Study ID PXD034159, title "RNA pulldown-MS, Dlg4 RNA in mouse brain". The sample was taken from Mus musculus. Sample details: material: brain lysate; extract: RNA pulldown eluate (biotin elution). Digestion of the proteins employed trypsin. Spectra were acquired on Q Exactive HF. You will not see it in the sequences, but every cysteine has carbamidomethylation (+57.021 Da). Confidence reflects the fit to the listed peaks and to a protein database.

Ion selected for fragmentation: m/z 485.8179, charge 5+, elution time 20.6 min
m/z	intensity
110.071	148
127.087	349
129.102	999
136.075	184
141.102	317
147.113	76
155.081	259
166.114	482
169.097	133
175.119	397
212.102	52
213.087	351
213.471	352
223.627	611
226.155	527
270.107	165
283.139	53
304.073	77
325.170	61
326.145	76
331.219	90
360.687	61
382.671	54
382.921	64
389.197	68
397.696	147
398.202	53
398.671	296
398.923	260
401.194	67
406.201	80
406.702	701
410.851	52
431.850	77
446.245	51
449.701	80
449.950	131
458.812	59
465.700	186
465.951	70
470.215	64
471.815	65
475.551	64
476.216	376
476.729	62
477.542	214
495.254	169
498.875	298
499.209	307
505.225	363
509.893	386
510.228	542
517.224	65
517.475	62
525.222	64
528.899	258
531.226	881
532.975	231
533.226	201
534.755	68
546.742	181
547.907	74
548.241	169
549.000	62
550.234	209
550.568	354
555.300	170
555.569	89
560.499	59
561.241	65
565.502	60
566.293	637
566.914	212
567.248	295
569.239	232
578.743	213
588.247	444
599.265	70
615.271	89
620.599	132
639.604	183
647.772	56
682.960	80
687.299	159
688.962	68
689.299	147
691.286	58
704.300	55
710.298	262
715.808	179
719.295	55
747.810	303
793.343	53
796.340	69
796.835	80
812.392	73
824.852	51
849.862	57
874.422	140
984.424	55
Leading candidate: APKPDGPGGGPGGSHM[Oxidation]GGNYGDDRR (0.99)
Modified residues: oxidation on M16; Molecular formula: C98H149N35O36S; Monoisotopic mass: 2424.0625 Da; Intensity explained: 46%; Order taken from the database: A1-P2, P4-D5, G13-S14, G17-D22
Assigned peaks:
Imm-H 110.071
Imm-Y 136.075
a2 141.102
y2++ 166.114
b2 169.097
y1 175.119
internal GPG 212.102
y3++ 223.627
internal PDG 270.107
y2 331.219
b8++ 360.687
y6-NH3++ 382.671
b9++ 389.197
internal KPDG 398.202
y11+++ 431.850
y3 446.245
internal PKPDG 495.254
y14+++ 498.875
y14+++ isotope 499.209
y9++ 505.225
y15+++ 531.226
y10-CH4SO++ 546.742
y16+++ 550.234
y16+++ isotope 550.568
b6 566.293
y17+++ 569.239
y10++ 578.743
y18+++ 588.247
y19+++ 620.599
y20+++ 639.604
y13-CH4SO++ 687.299
y22+++ 710.298
y14-CH4SO++ 715.808
y13++ 719.295
y14++ 747.810
y15++ 796.340
y15++ isotope 796.835
y16++ 824.852